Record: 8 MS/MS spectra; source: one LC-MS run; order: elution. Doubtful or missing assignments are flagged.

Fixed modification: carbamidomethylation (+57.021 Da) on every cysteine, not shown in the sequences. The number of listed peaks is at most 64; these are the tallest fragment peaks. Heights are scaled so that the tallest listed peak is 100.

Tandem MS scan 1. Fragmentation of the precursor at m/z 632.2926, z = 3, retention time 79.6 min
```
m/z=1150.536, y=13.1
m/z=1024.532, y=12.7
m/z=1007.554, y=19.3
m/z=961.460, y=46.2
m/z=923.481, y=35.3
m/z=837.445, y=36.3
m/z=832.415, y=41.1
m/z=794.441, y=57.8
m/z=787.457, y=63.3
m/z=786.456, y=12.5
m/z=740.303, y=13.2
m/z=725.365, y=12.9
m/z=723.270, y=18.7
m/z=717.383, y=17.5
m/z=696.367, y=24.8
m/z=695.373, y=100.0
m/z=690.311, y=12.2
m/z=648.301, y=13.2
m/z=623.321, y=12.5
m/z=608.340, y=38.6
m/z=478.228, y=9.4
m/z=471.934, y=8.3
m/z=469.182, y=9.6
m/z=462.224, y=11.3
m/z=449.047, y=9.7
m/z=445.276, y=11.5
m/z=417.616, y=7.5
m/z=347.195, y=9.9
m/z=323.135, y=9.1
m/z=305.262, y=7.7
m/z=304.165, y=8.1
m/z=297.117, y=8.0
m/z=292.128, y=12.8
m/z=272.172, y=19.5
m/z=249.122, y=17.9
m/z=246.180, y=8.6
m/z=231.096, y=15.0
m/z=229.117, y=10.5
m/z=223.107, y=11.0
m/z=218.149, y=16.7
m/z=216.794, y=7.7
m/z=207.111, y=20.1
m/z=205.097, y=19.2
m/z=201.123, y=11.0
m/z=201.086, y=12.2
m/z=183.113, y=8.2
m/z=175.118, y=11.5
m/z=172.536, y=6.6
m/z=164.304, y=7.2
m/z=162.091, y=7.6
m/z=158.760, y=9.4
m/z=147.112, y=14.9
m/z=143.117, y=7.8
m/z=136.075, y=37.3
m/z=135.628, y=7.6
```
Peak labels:
136.08 Y immonium
147.11 y1+
201.12 y2-NH3+
207.11 a2+
218.15 y2+
292.13 b3+
445.28 y4+
478.23 internal VSYQ
608.34 y5+
695.37 y6+
723.27 b7-NH3+
740.30 b7+
794.44 y7+
923.48 y8+
1024.53 y9+
ID: FSGNYGNMTEVSYQVAK
Confidence: near certain
Molecular formula: C83H123N21O28S | Precursor error: -0.4 ppm | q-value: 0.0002 | Protein match: Protein YdgH (ydgH, P76177) | Residues: 267-283 | Measured neutral mass: 1893.856 Da

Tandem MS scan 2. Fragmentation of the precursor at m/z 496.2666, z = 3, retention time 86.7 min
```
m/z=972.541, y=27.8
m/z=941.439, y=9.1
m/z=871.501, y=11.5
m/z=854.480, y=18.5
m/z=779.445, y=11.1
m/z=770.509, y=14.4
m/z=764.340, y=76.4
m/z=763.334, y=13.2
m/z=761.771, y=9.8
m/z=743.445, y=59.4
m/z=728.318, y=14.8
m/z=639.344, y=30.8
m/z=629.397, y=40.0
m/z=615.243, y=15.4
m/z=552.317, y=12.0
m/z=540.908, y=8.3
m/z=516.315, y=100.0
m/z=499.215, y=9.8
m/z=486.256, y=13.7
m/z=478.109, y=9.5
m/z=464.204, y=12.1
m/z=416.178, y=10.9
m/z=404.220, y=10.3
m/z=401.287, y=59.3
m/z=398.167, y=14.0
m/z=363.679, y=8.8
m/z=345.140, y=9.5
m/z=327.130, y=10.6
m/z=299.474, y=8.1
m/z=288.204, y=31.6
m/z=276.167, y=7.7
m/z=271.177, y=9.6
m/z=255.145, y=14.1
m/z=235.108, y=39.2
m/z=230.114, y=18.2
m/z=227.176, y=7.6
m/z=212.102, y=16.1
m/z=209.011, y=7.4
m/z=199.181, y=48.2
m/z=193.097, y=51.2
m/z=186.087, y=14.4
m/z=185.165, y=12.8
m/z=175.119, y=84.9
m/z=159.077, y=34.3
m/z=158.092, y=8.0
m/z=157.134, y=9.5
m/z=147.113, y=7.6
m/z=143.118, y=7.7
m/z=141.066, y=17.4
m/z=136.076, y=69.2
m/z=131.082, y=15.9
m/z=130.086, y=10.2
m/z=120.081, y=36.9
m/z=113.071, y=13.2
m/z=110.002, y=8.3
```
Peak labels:
131.08 a2+
141.07 b2-H2O+
158.09 y1-NH3+
159.08 b2+
175.12 y1+
199.18 internal II-CO
212.10 b3-H2O+
227.18 internal II
230.11 b3+
271.18 y2-NH3+
288.20 y2+
327.13 b4-H2O+
345.14 b4+
398.17 b5-H2O+
401.29 y3+
416.18 b5+
516.32 y4+
629.40 y5+
743.45 y6+
854.48 y7-NH3+
871.50 y7+
972.54 y8+
ID: GTADAVTQNLDIIR
Confidence: near certain
Molecular formula: C62H107N19O23 | Precursor error: -0.5 ppm | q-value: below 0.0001 | Protein match: Glucose-1-phosphate adenylyltransferase (glgC, P0A6V3) | Residues: 116-129 | Measured neutral mass: 1485.778 Da

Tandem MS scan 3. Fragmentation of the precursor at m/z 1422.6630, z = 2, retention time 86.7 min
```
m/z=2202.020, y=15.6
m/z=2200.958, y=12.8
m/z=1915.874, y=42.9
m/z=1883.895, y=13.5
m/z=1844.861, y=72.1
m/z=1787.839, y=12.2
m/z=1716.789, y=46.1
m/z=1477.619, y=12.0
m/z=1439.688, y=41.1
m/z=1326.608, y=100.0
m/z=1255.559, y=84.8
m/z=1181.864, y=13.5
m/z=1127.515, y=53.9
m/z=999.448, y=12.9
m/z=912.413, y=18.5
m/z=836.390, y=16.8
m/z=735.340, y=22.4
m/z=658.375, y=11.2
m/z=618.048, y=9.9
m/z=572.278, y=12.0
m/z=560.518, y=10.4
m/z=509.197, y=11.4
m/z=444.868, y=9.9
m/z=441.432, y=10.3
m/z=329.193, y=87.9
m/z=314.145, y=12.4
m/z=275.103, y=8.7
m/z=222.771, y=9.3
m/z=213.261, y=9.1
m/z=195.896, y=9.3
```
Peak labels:
314.15 b4+
329.19 y3+
572.28 y5+
735.34 y6+
836.39 y7+
912.41 b10-NH3+
999.45 y8+
1127.52 y10+
1255.56 y12+
1326.61 y13+
1439.69 y14+
1716.79 y16+
1787.84 y17+
1844.86 y18+
1915.87 y19+
ID: AGNAQTTGDLAGANYIAGAGAYTYNEPGR
Confidence: near certain
Molecular formula: C121H182N36O44 | Precursor error: +0.1 ppm | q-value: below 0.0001 | Protein match: Ferrienterobactin receptor (fepA, P05825) | Residues: 708-736 | Measured neutral mass: 2843.311 Da

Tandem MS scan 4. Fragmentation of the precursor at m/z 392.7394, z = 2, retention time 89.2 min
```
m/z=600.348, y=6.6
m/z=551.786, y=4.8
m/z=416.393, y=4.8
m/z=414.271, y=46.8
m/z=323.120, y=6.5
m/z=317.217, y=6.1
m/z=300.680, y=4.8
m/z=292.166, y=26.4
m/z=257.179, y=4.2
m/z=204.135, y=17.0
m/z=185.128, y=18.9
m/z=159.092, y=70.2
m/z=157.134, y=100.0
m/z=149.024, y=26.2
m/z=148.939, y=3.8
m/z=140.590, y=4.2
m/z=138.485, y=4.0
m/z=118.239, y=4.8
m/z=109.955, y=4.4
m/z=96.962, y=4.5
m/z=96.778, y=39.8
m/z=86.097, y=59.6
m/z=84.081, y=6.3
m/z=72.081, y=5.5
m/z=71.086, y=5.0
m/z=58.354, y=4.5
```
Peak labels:
84.08 K-NH3 immonium
86.10 L/I immonium
157.13 a2+
159.09 W immonium
185.13 b2+
204.14 y2+
292.17 y5-NH3++
300.68 y5++
317.22 y3+
414.27 y4+
600.35 y5+
ID: ALWPLGK
Confidence: near certain
Molecular formula: C39H61N9O8 | Precursor error: -0.1 ppm | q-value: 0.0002 | Protein match: Phosphoenolpyruvate carboxylase (ppc, P00864) | Residues: 790-796 | Measured neutral mass: 783.464 Da

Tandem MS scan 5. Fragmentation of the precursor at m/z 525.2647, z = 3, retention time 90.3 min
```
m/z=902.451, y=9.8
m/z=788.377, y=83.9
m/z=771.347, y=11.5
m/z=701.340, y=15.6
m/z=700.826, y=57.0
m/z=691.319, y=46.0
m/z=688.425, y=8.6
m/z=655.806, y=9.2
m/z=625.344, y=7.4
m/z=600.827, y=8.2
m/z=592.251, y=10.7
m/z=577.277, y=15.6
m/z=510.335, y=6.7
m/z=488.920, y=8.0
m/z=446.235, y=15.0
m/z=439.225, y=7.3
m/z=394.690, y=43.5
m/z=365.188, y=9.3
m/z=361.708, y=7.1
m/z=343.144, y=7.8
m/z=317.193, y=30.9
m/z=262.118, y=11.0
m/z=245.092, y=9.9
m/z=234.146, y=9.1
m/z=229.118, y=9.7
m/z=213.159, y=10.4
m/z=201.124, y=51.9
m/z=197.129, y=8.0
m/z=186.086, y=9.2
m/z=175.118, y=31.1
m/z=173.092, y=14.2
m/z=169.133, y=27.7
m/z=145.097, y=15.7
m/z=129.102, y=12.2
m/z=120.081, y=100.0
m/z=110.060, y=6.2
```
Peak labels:
175.12 y1+
317.19 y3+
343.14 internal MPN
394.69 y7++
446.24 y4+
577.28 y5+
691.32 y6+
771.35 y7-NH3+
788.38 y7+
ID: GSANILVMPNMEAAR
Confidence: very likely
Molecular formula: C65H112N20O21S2 | Precursor error: -1.9 ppm | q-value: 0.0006 | Protein match: NADP-dependent malic enzyme (maeB, P76558) | Residues: 690-704 | Measured neutral mass: 1572.772 Da

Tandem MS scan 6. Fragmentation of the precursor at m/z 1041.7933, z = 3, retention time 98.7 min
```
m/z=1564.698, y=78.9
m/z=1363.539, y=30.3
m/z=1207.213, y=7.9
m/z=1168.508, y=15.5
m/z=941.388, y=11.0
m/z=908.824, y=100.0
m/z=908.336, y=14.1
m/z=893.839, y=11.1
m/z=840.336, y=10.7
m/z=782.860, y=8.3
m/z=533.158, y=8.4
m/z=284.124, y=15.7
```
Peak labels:
284.12 internal PDA
782.86 y13++
840.34 y6+
941.39 y7+
1168.51 y9+
1363.54 b12+
1564.70 y13+
ID: SMLTSQQDENDNPVPDALQVTDEEYER
Confidence: toss-up
Measured neutral mass: 3122.358 Da

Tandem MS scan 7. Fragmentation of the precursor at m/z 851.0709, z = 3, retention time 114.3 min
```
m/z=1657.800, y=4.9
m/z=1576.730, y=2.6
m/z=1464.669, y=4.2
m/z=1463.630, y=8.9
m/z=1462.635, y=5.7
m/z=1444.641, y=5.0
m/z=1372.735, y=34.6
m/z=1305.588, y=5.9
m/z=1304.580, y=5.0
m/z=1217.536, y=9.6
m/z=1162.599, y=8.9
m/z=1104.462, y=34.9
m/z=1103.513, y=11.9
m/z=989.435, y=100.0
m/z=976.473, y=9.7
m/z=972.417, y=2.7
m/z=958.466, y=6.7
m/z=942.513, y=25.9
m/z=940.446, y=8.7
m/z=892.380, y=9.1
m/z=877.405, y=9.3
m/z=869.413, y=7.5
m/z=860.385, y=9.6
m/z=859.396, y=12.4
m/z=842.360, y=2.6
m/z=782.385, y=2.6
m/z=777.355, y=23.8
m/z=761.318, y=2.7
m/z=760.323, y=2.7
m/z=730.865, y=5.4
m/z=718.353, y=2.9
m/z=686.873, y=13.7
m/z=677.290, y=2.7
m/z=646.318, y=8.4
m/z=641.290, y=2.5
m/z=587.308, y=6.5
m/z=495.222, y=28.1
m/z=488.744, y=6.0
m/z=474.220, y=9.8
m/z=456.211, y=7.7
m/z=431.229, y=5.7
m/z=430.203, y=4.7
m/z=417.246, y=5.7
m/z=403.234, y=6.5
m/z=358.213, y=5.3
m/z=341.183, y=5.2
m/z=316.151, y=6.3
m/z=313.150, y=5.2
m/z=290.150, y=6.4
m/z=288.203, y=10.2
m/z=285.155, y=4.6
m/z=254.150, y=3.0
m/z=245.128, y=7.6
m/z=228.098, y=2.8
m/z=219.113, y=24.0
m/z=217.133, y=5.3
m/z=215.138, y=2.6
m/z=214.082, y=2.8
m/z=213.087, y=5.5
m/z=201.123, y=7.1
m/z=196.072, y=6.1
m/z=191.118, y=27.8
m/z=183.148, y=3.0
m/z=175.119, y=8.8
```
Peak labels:
175.12 y1+
191.12 a2+
201.12 internal TV
213.09 internal DP
219.11 b2+
288.20 y2+
290.15 b3+
316.15 internal SLD
417.25 y3+
495.22 y8++
646.32 y5+
677.29 b7+
760.32 b8-H2O+
777.36 y6+
859.40 b9-H2O+
860.39 b9-NH3+
877.41 b9+
892.38 y7+
958.47 b10-H2O+
972.42 y8-NH3+
976.47 b10+
989.44 y8+
1104.46 y9+
1217.54 y10+
1304.58 y11+
1305.59 y11+ 13C
1444.64 y13-H2O+
1462.64 y13+
1463.63 y13+ 13C
ID: AFASDNATVVIGTSLDPDMNDELR
Confidence: near certain
Molecular formula: C107H171N29O41S | Precursor error: +0.0 ppm | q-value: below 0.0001 | Protein match: Cell division protein FtsZ (ftsZ, P0A9A8) | Residues: 284-307 | Measured neutral mass: 2550.191 Da

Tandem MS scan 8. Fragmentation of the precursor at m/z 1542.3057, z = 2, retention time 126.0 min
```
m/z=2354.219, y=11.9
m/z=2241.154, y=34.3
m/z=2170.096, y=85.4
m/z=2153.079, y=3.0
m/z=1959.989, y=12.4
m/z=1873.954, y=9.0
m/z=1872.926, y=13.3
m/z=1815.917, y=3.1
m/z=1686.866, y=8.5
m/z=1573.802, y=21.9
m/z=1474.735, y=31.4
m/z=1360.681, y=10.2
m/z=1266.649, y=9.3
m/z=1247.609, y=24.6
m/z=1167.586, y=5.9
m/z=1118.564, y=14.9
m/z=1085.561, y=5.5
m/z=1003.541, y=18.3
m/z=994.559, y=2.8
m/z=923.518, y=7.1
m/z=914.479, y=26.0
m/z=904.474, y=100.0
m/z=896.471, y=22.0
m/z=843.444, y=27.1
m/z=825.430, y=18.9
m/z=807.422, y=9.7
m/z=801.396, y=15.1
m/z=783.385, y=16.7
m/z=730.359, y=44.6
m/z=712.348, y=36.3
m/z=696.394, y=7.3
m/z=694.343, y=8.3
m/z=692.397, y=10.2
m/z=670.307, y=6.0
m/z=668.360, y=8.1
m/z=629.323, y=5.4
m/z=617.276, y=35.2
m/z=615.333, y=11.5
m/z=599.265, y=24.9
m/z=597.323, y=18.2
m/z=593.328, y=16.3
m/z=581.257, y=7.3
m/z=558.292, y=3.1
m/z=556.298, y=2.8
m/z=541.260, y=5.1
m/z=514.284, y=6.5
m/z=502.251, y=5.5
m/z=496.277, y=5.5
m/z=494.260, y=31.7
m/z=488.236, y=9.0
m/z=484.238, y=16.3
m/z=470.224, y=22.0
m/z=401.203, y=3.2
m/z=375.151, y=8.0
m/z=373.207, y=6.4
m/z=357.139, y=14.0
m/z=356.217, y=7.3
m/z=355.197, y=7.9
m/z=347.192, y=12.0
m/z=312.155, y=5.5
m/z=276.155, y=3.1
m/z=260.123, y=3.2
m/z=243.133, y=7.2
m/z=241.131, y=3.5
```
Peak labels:
243.13 internal IE
260.12 internal TGT
276.16 y2+
312.16 internal DVP
347.19 y3+
355.20 internal PLSG
356.22 internal IEI
357.14 b4-H2O+
373.21 internal TGTI
375.15 b4+
401.20 internal GTIE
470.22 b5-H2O+
484.24 internal PLSGE
488.24 b5+
494.26 y4+
558.29 internal PDVVF
593.33 y5+
597.32 internal PLSGEI
599.27 b6-H2O+
617.28 b6+
629.32 internal PDVVFA
692.40 y6+
712.35 b7-H2O+
730.36 b7+
807.42 y7+
825.43 b8-H2O+
843.44 b8+
896.47 b9-H2O+
904.47 y8+
914.48 b9+
1003.54 y9+
1085.56 y20++
1118.56 y10+
1247.61 y11+
1360.68 y12+
1474.74 y13+
1573.80 y14+
1686.87 y15+
1815.92 y16+
1872.93 y17+
1959.99 y18+
2153.08 y20-NH3+
2170.10 y20+
2241.15 y21+
2354.22 y22+
ID: DTGTIEIIAPLSGEIVNIEDVPDVVFAEK
Confidence: near certain
Molecular formula: C138H223N31O48 | Precursor error: +0.2 ppm | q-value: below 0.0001 | Protein match: PTS system glucose-specific EIIA component (crr, P69783) | Residues: 17-45 | Measured neutral mass: 3082.597 Da

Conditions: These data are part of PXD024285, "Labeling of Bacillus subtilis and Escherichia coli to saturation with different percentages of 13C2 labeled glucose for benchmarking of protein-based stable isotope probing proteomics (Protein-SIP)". Species in the dataset: Escherichia coli and Bacillus subtilis subsp. subtilis 6051-HGW. Digestion was done with trypsin. Spectra were acquired by HCD fragmentation; the instrument was Q Exactive Plus.